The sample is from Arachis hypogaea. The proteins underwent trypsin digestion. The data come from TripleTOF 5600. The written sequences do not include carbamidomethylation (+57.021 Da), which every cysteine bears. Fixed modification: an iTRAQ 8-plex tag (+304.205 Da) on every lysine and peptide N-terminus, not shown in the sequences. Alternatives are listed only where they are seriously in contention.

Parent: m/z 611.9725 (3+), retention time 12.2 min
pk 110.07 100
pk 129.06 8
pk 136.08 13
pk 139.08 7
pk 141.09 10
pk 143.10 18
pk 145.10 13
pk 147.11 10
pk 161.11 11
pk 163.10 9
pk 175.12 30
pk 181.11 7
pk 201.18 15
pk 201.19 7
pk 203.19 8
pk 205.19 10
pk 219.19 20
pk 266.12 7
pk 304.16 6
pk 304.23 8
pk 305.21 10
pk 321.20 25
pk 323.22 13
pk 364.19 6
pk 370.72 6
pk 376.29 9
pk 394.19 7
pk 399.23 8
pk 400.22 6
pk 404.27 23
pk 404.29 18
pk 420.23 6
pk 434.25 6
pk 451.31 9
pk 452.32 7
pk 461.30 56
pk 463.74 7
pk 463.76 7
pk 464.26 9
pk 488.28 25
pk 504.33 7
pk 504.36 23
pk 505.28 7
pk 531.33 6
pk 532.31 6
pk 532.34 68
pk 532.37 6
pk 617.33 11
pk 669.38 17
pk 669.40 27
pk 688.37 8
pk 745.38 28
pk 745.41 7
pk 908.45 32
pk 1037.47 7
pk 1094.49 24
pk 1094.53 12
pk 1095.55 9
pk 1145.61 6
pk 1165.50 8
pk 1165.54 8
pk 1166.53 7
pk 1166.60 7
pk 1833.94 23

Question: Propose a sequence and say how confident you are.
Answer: VGGHAAEYGAEALER
Reliability: very strong, 99%

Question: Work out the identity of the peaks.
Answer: 110.07 Imm-H | 129.06 internal GA | 136.08 Imm-Y | 175.12 y1 | 266.12 internal GHA | 304.16 y2 | 364.19 y7-H2O^2 | 376.29 a1 | 399.23 b6^2 | 400.22 y3-NH3 | 404.27 b1 | 461.30 b2 | 463.76 b7^2 | 488.28 y4 | 617.33 y5 | 688.37 y6 | 745.38 y7 | 908.45 y8 | 1037.47 y9 | 1833.94 precursor

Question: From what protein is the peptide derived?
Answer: Hemoglobin subunit alpha (HBA, P01966, Bos taurus), residues 18 to 32.